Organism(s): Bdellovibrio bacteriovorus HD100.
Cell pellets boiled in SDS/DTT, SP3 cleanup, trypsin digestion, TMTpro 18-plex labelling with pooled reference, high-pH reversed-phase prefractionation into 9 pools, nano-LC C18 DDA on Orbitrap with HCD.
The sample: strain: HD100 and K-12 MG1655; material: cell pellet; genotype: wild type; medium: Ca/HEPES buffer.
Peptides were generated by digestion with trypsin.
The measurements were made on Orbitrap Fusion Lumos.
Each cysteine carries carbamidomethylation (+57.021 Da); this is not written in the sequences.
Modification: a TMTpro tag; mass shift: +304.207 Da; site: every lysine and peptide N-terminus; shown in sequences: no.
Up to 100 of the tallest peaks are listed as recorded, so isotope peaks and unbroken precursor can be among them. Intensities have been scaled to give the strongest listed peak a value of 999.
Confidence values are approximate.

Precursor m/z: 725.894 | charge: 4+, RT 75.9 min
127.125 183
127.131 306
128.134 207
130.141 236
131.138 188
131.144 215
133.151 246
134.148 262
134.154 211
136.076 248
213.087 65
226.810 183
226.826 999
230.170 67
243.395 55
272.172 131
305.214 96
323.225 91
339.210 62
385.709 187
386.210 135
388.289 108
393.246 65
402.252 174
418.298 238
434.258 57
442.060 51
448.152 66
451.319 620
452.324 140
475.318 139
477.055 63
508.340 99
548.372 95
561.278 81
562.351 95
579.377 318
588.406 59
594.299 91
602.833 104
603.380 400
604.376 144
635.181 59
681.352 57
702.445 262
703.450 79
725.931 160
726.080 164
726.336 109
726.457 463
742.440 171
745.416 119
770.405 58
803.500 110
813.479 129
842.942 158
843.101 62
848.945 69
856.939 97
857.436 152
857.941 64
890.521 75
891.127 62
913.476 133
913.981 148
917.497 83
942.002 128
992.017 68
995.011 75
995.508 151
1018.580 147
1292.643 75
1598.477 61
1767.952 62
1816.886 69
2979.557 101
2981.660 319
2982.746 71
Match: IGQVTSQWAEGNHLYVAYQK [almost certain]
Theoretical neutral mass: 2899.5478 Da
Intensity explained: 53%
Observed mass: 2899.547 Da
Residues whose order the peaks leave open: A9-H13
Identified fragments: 451.319 y1, 603.380 b3, 579.377 y2, 127.131 reporter ion, 702.445 b4, 134.148 reporter ion, 136.076 Imm-Y, 133.151 reporter ion, 418.298 b1, 130.141 reporter ion, 131.144 reporter ion, 134.154 reporter ion, 128.134 reporter ion, 131.138 reporter ion, 127.125 reporter ion, 742.440 y3, 857.436 b13^2+ isotope, 995.508 b15^2+ isotope, 913.981 b14^2+ isotope, 1018.580 b7, 452.324 y1 isotope, 475.318 b2, 913.476 b14^2+, 813.479 y4, 942.002 y13^2+, 803.500 b5, 856.939 b13^2+, 305.214 whole tag, 562.351 y2-NH3, 703.450 b4 isotope, 995.011 b15^2+, 890.521 b6, 848.945 y12^2+, 857.941 b13^2+ 2nd isotope